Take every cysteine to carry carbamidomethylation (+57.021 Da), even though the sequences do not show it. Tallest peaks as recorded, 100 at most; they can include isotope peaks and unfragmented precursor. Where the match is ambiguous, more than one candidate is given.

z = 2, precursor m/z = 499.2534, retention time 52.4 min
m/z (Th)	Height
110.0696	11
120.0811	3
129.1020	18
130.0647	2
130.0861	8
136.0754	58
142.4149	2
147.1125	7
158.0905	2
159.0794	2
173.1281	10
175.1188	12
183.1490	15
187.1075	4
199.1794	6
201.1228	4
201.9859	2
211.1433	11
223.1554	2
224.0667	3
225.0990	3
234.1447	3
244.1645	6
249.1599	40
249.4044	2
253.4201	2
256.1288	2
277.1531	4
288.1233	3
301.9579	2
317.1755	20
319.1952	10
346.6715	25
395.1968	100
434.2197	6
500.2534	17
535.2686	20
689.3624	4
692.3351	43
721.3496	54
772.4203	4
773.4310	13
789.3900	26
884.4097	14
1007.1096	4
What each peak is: y1 +K = 147.1125 | y3 +AT = 319.1952 | y4 +D = 434.2197 | y5 +T = 535.2686 | y6 +W = 721.3496 | y7 +Y = 884.4097 | b2 +IY = 277.1531 | y1-18 = 129.1020 | y1-17 = 130.0861 | a2 = 249.1599 | imm. Y = 136.0754
Likeliest peptide: IYWTDATK
Certainty: near certain, 99%
Chemical formula: C47H68N10O14
Error: +0.6 ppm
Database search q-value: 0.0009
From protein: Megalin, isoform A (mgl, A8JTM7)
Residues: 711-718
Organism: Drosophila melanogaster
Precursor neutral mass: 996.492 Da

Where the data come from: Organism(s): Drosophila melanogaster. The sample: strain: w1118; material: sperm from seminal vesicles; time: 7 days old; medium: cornmeal medium. For digestion, trypsin was used. Tandem mass spectra were obtained on Q Exactive.